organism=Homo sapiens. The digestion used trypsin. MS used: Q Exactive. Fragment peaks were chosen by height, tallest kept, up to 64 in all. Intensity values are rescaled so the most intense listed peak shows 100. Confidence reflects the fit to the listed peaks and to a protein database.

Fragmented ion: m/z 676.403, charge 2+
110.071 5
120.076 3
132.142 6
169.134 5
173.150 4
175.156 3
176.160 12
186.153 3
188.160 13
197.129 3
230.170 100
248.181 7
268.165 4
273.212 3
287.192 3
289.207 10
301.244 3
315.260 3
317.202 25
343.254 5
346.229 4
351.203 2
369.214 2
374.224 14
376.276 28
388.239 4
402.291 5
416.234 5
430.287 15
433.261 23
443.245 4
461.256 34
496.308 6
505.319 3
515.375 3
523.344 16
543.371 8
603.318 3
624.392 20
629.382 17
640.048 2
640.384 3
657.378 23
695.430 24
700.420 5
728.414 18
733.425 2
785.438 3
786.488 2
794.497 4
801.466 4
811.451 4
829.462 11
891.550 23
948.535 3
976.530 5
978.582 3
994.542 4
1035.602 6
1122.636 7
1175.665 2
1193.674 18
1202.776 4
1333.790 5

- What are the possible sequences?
  #1 [+229.1629]-SGSPVATFK[+229.1629] 99%

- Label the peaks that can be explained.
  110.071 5 unassigned
120.076 3 unassigned
132.142 6 unassigned
169.134 5 int. PV-CO
173.150 4 unassigned
175.156 3 unassigned
176.160 12 unassigned
186.153 3 unassigned
188.160 13 unassigned
197.129 3 int. PV
230.170 100 intact tag
248.181 7 unassigned
268.165 4 int. PVA
273.212 3 unassigned
287.192 3 unassigned
289.207 10 a(1)
301.244 3 unassigned
315.260 3 unassigned
317.202 25 b(1)
343.254 5 unassigned
346.229 4 a(2)
351.203 2 unassigned
369.214 2 int. PVAT
374.224 14 b(2)
376.276 28 y(1)
388.239 4 unassigned
402.291 5 unassigned
416.234 5 unassigned
430.287 15 unassigned
433.261 23 a(3)
443.245 4 b(3)-H2O
461.256 34 b(3)
496.308 6 unassigned
505.319 3 unassigned
515.375 3 unassigned
523.344 16 y(2)
543.371 8 unassigned
603.318 3 unassigned
624.392 20 y(3)
629.382 17 a(5)
640.048 2 unassigned
640.384 3 unassigned
657.378 23 b(5)
695.430 24 y(4)
700.420 5 a(6)
728.414 18 b(6)
733.425 2 unassigned
785.438 3 unassigned
786.488 2 unassigned
794.497 4 y(5)
801.466 4 a(7)
811.451 4 b(7)-H2O
829.462 11 b(7)
891.550 23 y(6)
948.535 3 a(8)
976.530 5 b(8)
978.582 3 y(7)
994.542 4 unassigned
1035.602 6 y(8)
1122.636 7 unassigned
1175.665 2 unassigned
1193.674 18 unassigned
1202.776 4 unassigned
1333.790 5 unassigned